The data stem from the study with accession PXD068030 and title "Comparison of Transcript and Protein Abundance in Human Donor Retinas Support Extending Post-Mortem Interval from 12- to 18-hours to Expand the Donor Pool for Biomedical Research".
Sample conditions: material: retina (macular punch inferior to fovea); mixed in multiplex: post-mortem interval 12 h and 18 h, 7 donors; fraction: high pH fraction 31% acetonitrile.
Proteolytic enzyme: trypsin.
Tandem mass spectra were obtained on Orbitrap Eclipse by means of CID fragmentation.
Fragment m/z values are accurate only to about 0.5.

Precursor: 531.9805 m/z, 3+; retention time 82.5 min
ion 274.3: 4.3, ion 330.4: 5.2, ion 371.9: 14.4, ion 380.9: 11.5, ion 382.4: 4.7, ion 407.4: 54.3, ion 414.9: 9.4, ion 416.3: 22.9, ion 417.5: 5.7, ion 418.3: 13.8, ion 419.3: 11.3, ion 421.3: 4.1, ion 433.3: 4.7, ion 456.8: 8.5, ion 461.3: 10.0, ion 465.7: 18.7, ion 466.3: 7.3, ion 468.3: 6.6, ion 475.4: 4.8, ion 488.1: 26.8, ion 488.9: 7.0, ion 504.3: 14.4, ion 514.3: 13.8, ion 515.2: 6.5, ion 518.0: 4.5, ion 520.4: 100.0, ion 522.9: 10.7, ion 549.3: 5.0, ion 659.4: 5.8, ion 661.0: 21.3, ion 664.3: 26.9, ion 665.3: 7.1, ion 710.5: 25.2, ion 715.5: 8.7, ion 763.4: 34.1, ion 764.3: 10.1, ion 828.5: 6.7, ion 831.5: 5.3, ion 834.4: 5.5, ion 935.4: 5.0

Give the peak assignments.
274.3  y2 +VR
421.3  y3 +F
549.3  y4 +Q
664.3  y5 +D
763.4  y6 +V
382.4  y6++
834.4  y7 +A
935.4  y8 +T
468.3  y8++
418.3  b1 +[TMTpro]-I
659.4  b3 +IQ
380.9  b4++ +T
831.5  b5 +A
416.3  b5++
465.7  b6++ +V
661.0  b9++ +DQF
710.5  b10++ +V
407.4  b5-H2O++
456.8  b6-H2O++
514.3  b7-H2O++ or b2-NH3
665.3  y5 M+1
764.3  y6 M+1

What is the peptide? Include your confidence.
{"[TMTpro]-IIQTAVDQFVR": "99%"}

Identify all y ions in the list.
y2, y3, y4, y5, y6, y7 and y8.

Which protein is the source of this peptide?
A-kinase anchor protein 12 (AKAP12, Q02952), residues 1553 to 1563.